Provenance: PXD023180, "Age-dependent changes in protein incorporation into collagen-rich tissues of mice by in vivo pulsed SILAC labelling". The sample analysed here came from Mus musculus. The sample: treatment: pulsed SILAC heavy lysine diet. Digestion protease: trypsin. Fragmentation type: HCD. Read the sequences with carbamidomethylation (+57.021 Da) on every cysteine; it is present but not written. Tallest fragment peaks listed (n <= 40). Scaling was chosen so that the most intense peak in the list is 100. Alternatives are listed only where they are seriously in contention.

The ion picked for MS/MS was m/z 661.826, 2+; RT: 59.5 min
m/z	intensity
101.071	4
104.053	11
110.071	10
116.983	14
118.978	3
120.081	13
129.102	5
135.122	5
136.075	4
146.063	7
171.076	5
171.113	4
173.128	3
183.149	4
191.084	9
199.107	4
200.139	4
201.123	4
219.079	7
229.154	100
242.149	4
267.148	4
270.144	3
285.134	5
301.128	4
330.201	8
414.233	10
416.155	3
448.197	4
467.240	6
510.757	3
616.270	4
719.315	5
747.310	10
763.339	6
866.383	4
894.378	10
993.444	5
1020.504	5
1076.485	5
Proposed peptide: MSLDYHFVTPL (99%)
Mods: none; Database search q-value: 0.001; Protein match: Inter-alpha-trypsin inhibitor heavy chain H1 (Itih1, Q61702); Residues: 593-603; Taxon: Mus musculus; Measured neutral mass: 1321.637 Da
Labelled peaks:
  229.154 y2
  330.201 y3
  219.079 b2
  747.310 b6
  894.378 b7
  993.444 b8
  1076.485 b9-H2O
  191.084 a2
  719.315 a6
  866.383 a7
  171.113 int TP-CO
  173.128 int SL-CO
  199.107 int TP
  201.123 int SL
  285.134 int HF
  301.128 int YH
  416.155 int DYH
  448.197 int YHF
  104.053 M immonium
  110.071 H immonium
  120.081 F immonium
  136.075 Y immonium